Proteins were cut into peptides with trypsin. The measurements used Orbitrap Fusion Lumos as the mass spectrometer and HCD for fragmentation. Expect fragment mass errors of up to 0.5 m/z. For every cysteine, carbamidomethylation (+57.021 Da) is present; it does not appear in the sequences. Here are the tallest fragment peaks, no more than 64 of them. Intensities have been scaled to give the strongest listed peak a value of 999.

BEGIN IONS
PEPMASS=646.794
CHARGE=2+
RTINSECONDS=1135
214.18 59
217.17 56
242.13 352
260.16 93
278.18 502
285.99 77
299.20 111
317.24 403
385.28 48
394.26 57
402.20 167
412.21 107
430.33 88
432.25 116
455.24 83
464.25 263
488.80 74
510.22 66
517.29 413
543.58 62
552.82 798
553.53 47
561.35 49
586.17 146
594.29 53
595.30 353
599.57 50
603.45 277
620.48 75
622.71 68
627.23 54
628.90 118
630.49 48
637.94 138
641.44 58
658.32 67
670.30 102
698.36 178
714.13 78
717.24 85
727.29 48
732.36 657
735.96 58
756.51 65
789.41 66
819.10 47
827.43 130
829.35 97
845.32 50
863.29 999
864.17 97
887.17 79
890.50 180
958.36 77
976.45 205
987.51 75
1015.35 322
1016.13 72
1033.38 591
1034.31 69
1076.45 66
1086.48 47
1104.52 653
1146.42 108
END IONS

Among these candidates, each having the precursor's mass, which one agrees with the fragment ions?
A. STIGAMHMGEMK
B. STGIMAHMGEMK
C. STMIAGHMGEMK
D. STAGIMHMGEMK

Final answer: D, STAGIMHMGEMK. Compare the matched b and y ions: 15 for A, 13 for B, 14 for C and 21 for D.

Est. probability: 0.99
Marked peaks: y7 863.29, y10²⁺ 552.82, y6 732.36, y10 1104.52, y9 1033.38, y2 278.18, y9²⁺ 517.29, b4 317.24, y5 595.30, b3-H2O 242.13, b10 1015.35, y11²⁺ 603.45, y4 464.25, y8 976.45, b7 698.36, a5 402.20, precursor-H2O²⁺ 637.94, y7²⁺ 432.25, b4-H2O 299.20, b11 1146.42, b5-H2O 412.21, y7+i 864.17, b8 829.35, b3 260.16, b5 430.33, y8-H2O 958.36, a10 987.51, y8²⁺ 488.80, y9+i 1034.31, y7-H2O 845.32, b6 561.35, y10-H2O 1086.48